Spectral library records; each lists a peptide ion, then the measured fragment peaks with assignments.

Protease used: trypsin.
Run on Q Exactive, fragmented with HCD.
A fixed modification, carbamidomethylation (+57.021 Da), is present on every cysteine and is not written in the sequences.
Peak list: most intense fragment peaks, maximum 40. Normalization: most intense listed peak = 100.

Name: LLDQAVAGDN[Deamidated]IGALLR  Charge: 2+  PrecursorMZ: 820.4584
133.0607 4
136.0757 5
175.1188 15 y1
199.1804 34 a2
200.1028 6 internal QA
227.1752 22 b2
229.1182 5 internal LD
242.1498 4 internal AVA
244.0926 27 internal DQ
288.2028 5 y2
298.1031 6
299.1711 6 internal QAV
315.1296 32 internal DQA
342.2021 15 b3
357.1765 11 internal LDQ
359.2285 7
401.2867 5 y3
414.1979 10 internal DQAV
428.2137 17 internal LDQA
470.2608 7 b4
496.2760 6
513.3026 4 a5
527.2823 8
529.3453 14 y5
541.2980 14 b5
642.4290 27 y6
756.4719 6
757.4565 16 y7
872.4844 7 y8
928.5202 15
929.5057 56 y9
999.5576 23
1000.5432 100 y10
1098.6256 12
1099.6121 52 y11
1169.6643 7
1170.6499 31 y12
1298.7080 5 y13
1299.7118 5 y13 iso1
1413.7350 14 y14
Conf.: almost certain